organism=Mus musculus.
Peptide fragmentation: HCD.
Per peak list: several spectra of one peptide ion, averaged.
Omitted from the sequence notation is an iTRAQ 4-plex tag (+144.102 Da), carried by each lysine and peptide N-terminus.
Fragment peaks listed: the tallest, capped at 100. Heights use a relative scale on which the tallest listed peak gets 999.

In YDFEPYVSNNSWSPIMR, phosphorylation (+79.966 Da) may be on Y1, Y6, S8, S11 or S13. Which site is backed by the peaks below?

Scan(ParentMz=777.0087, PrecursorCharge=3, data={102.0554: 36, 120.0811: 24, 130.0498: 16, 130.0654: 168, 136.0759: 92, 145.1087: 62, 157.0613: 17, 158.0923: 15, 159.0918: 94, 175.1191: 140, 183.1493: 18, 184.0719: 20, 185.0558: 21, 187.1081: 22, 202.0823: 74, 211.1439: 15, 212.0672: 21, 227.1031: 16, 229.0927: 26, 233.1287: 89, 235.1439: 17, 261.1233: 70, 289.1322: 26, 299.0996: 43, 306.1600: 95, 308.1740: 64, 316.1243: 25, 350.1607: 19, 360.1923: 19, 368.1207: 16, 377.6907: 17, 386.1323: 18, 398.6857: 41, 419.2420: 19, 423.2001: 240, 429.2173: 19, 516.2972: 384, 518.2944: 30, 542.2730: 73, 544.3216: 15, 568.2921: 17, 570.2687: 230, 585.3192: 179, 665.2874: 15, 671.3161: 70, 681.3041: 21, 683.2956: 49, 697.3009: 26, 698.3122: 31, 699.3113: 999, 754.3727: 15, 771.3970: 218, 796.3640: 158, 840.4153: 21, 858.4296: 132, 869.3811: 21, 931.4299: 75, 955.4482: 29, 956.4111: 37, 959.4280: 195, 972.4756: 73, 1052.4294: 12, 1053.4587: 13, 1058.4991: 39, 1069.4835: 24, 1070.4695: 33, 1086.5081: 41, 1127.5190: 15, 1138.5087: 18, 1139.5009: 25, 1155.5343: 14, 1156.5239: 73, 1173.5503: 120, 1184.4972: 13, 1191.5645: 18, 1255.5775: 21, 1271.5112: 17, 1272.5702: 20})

The fragment evidence, y5 at 683.2956 and y6 at 869.3811, agrees with S13 but not with S11. The observation of y5 at 683.2956, y6 at 869.3811 and y7 at 956.4111 is consistent with S13 and inconsistent with S8. y5 at 683.2956, b6 at 959.4280 and b7 at 1058.4991 will fit S13 but will not fit Y6. S13 is the modified position, so the peptide reads YDFEPYVSNNSWS[+79.9663]PIMR.

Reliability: confident
Marked peaks:
ion	m/z
b4	699.3113
y4	516.2972
b2	423.2001
b3	570.2687
y6-H3PO4	771.3970
b6	959.4280
y5-H3PO4	585.3192
b5	796.3640
y1	175.1191
y7-H3PO4	858.4296
y10-H3PO4	1173.5503
y2	306.1600
imm W	159.0918
imm Y	136.0759
PY-CO internal	233.1287
a6	931.4299
SN internal	202.0823
a3	542.2730
y8-H3PO4	972.4756
a4	671.3161
PY internal	261.1233
b1	308.1740
intact tag	145.1087
y5	683.2956
y9-H3PO4	1086.5081
b7	1058.4991
y7	956.4111
imm E	102.0554
NN internal	229.0927
y2-NH3	289.1322
SNN internal	316.1243
imm F	120.0811
VS internal	187.1081
y6	869.3811
b4-H2O	681.3041
SN-H2O internal	184.0719
y3	419.2420
PYV internal	360.1923
PI-CO internal	183.1493
EP internal	227.1031
y5-H2O	665.2874
y1-NH3	158.0923
PI internal	211.1439
b8-H2O	1127.5190
y9	1184.4972